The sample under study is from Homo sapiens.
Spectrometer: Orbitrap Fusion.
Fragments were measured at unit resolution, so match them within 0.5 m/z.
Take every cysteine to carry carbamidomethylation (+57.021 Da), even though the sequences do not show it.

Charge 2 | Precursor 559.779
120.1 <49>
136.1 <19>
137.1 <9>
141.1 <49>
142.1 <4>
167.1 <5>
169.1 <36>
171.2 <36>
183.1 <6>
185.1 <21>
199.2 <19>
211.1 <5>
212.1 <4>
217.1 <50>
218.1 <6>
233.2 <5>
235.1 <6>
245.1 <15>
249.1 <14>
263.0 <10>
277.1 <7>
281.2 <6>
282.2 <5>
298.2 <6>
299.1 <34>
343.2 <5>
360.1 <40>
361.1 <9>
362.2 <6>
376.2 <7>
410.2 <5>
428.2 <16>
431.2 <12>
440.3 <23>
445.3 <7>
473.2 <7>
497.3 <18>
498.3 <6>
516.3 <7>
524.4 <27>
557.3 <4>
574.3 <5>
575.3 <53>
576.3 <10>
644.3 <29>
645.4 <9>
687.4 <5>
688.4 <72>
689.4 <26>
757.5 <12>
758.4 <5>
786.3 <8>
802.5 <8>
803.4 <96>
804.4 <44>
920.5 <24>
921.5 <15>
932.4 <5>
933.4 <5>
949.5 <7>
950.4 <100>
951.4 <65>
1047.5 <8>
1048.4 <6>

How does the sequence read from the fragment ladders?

The neutral mass calculated from the precursor m/z 559.779 and charge 2+ is 1117.543 Da.

Beginning at water plus a proton (19.018), read the y ions from the C-terminus:
y? 185.1: +166.1 = an unresolved gap
y? 299.1: +114.0 = N
y? 428.2: +129.1 = E
y? 575.3: +147.1 = F
y? 688.4: +113.1 = L/I
y? 803.4: +115.0 = D
y? 950.4: +147.0 = F
y? 1047.5: +97.1 = P
What is left from the last y ion to MH+: 71.1 = A

Start at 1.007 (a proton) and follow the b series from the N-terminus:
b2 169.1: +168.1 = perhaps A + P (order unknown)
b4 431.2: +262.1 = perhaps D + F, or D + M(+15.99), or M + M, or V + Y (order unknown)

Reading, N- to C-terminus: APFDLFEN<gap 166.1> (unresolved stretches are given as masses). Each L may be isoleucine.

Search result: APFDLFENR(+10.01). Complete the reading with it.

R(+10.01) weighs 166.109, for the gap of 166.1.
The whole peptide comes to 1117.543 Da, against 1117.543 measured.

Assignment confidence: 99%
Labelled peaks:
immonium F	120.1
a2	141.1
y1-H2O	167.1
b2	169.1
y1	185.1
y2-H2O	281.2
b3-H2O	298.2
y2	299.1
y3-H2O	410.2
y3	428.2
b4	431.2
a5	516.3
y8^2+	524.4
y4-H2O	557.3
y4	575.3
y4 iso1	576.3
y5	688.4
y5 iso1	689.4
y6-NH3	786.3
y6	803.4
y6 iso1	804.4
y7-H2O	932.4
y7	950.4
y7 iso1	951.4
y8	1047.5
y8 iso1	1048.4